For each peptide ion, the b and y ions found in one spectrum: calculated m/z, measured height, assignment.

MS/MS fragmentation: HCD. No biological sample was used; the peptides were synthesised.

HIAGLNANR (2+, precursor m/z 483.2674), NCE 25
251.1503 | 49 b2; 322.1874 | 5 b3; 644.3475 | 11 y6; 715.3846 | 100 y7; 828.4686 | 19 y8

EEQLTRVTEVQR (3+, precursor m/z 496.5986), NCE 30
175.1190 | 10 y1; 259.0925 | 5 b2; 303.1775 | 6 y2; 402.2459 | 15 y3; 444.2565 | 25 y7^2; 479.2536 | 1 b8^2
494.7803 | 100 y8^2; 531.2885 | 20 y4; 551.3224 | 81 y9^2; 615.3517 | 73 y10^2; 632.3362 | 20 y5; 679.8730 | 11 y11^2
731.4046 | 7 y6

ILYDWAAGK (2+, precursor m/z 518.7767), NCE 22
204.1343 | 2 y2; 227.1754 | 45 b2; 275.1714 | 2 y3; 346.2085 | 2 y4; 390.2387 | 2 b3; 405.6927 | 5 y7^2
462.2347 | 3 y8^2; 505.2657 | 1 b4; 532.2878 | 5 y5; 647.3148 | 10 y6; 810.3781 | 100 y7; 923.4622 | 14 y8

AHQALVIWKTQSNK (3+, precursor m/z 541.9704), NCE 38
147.1128 | 21 y1; 209.1033 | 100 b2; 261.1557 | 11 y2; 337.1619 | 44 b3; 348.1878 | 27 y3; 353.1981 | 5 y6^2
408.1990 | 49 b4; 446.2378 | 2 y7^2; 476.2463 | 15 y4; 502.7798 | 4 y8^2; 521.2831 | 61 b5; 577.2940 | 62 y5
620.3515 | 49 b6; 644.3746 | 1 y11^2; 705.3890 | 38 y6; 733.4355 | 9 b7; 891.4683 | 32 y7; 1004.5524 | 12 y8
1103.6207 | 5 y9

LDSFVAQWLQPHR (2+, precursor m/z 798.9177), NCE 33
175.1190 | 28 y1; 229.1183 | 21 b2; 312.1779 | 4 y2; 316.1503 | 26 b3; 409.2306 | 89 y3; 463.2187 | 8 b4
482.7592 | 2 y7^2; 537.2892 | 33 y4; 562.2871 | 7 b5; 567.8120 | 3 y9^2; 633.3243 | 4 b6; 641.3462 | 2 y10^2
650.3733 | 34 y5; 684.8622 | 2 y11^2; 761.3828 | 3 b7; 836.4526 | 53 y6; 964.5112 | 41 y7; 1035.5482 | 100 y8
1060.5463 | 3 b9; 1134.6167 | 33 y9; 1188.6047 | 2 b10; 1281.6851 | 5 y10; 1368.7172 | 5 y11

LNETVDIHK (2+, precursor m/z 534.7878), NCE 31
147.1128 | 16 y1; 228.1343 | 83 b2; 284.1717 | 64 y2; 356.7030 | 2 y6^2; 357.1768 | 17 b3; 397.2558 | 39 y3
421.2243 | 5 y7^2; 458.2245 | 4 b4; 461.7351 | 2 b8^2; 478.2458 | 26 y8^2; 512.2827 | 47 y4; 611.3511 | 59 y5
672.3199 | 5 b6; 712.3988 | 89 y6; 841.4414 | 100 y7; 922.4629 | 4 b8; 955.4843 | 56 y8

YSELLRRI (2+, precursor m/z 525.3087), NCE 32
132.1019 | 6 y1; 251.1026 | 52 b2; 279.1977 | 31 y4^2; 288.2030 | 23 y2; 335.7398 | 78 y5^2; 380.1452 | 29 b3
400.2610 | 14 y6^2; 443.7771 | 28 y7^2; 459.7614 | 100 b7^2; 493.2293 | 12 b4; 557.3882 | 8 y4; 762.4145 | 26 b6
886.5469 | 12 y7

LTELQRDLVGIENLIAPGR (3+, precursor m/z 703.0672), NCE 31
175.1190 | 5 y1; 215.1390 | 8 b2; 329.1932 | 32 y3; 344.1816 | 3 b3; 400.2303 | 70 y4; 428.7298 | 5 b7^2
457.2657 | 2 b4; 485.2718 | 4 b8^2; 513.3143 | 100 y5; 534.8060 | 2 b9^2; 563.3168 | 10 b10^2; 619.8588 | 4 b11^2
626.3984 | 17 y6; 684.3801 | 6 b12^2; 740.4413 | 33 y7; 741.4254 | 16 b6; 761.9387 | 2 y14^2; 797.9436 | 14 b14^2
825.9680 | 4 y15^2; 854.4856 | 3 b15^2; 856.4523 | 9 b7; 869.4839 | 23 y8; 882.5099 | 4 y16^2; 938.5306 | 4 b17^2
947.0312 | 8 y17^2; 969.5364 | 15 b8; 982.5680 | 2 y9; 997.5551 | 4 y18^2; 1039.5895 | 13 y10; 1068.6047 | 24 b9
1125.6262 | 25 b10; 1138.6578 | 2 y11; 1238.7103 | 8 b11; 1367.7529 | 4 b12; 1481.7958 | 3 b13

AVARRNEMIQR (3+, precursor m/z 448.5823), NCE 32
171.1128 | 32 b2; 175.1190 | 100 y1; 242.1499 | 4 b3; 277.6797 | 21 b5^2; 303.1775 | 25 y2; 334.7012 | 18 b6^2
399.2225 | 71 b7^2; 416.2616 | 46 y3; 464.7427 | 54 b8^2; 473.7480 | 18 y7^2; 521.2847 | 64 b9^2; 547.3021 | 57 y4
551.7985 | 4 y8^2; 585.3140 | 68 b10^2; 587.3171 | 11 y9^2; 636.8513 | 4 y10^2; 676.3447 | 14 y5; 790.3876 | 21 y6

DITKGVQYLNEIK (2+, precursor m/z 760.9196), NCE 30
147.1128 | 37 y1; 229.1183 | 43 b2; 260.1969 | 43 y2; 330.1660 | 24 b3; 389.2395 | 11 y3; 453.2400 | 7 b8^2
458.2609 | 7 b4; 503.2824 | 26 y4; 509.7820 | 2 b9^2; 515.2824 | 15 b5; 566.8035 | 4 b10^2; 596.3402 | 61 y10^2
614.3508 | 20 b6; 616.3665 | 17 y5; 631.3248 | 15 b11^2; 646.8641 | 83 y11^2; 703.4061 | 15 y12^2; 742.4094 | 13 b7
779.4298 | 26 y6; 905.4727 | 13 b8; 907.4883 | 33 y7; 1006.5568 | 15 y8; 1018.5568 | 9 b9; 1063.5782 | 100 y9
1132.5997 | 4 b10; 1191.6732 | 15 y10; 1261.6423 | 13 b11; 1292.7208 | 11 y11

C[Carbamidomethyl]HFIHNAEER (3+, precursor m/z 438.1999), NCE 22
175.1190 | 16 y1; 298.0968 | 48 b2; 304.1616 | 35 y2; 309.6457 | 11 y5^2; 348.1577 | 75 b5^2; 378.1752 | 41 y6^2
405.1792 | 68 b6^2; 434.7172 | 23 y7^2; 440.6978 | 34 b7^2; 445.1653 | 23 b3; 504.2412 | 57 y4; 505.2191 | 30 b8^2
508.2514 | 89 y8^2; 558.2493 | 19 b4; 569.7404 | 7 b9^2; 576.7809 | 25 y9^2; 618.2842 | 100 y5; 695.3082 | 13 b5

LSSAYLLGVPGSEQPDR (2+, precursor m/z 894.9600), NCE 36
175.1190 | 22 y1; 201.1234 | 4 b2; 288.1554 | 2 b3; 359.1925 | 4 b4; 387.1987 | 10 y3; 515.2573 | 13 y4
522.2559 | 7 b5; 635.3399 | 3 b6; 644.2998 | 2 y5; 731.3318 | 2 y6; 788.3533 | 3 y7; 885.4061 | 100 y8
984.4745 | 10 y9; 1041.4960 | 59 y10; 1154.5801 | 32 y11; 1267.6641 | 16 y12; 1430.7274 | 6 y13

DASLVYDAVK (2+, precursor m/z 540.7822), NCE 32
147.1128 | 12 y1; 187.0713 | 58 b2; 246.1812 | 11 y2; 274.1034 | 38 b3; 317.2183 | 19 y3; 347.6921 | 2 y6^2
387.1874 | 8 b4; 432.2453 | 17 y4; 486.2558 | 3 b5; 595.3086 | 74 y5; 649.3192 | 5 b6; 694.3770 | 100 y6
807.4611 | 30 y7; 894.4931 | 45 y8

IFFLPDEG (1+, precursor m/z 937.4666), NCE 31
205.0819 | 3 y2; 261.1598 | 100 b2; 320.1089 | 9 y3; 408.2282 | 60 b3; 417.1616 | 82 y4; 521.3123 | 3 b4
530.2457 | 12 y5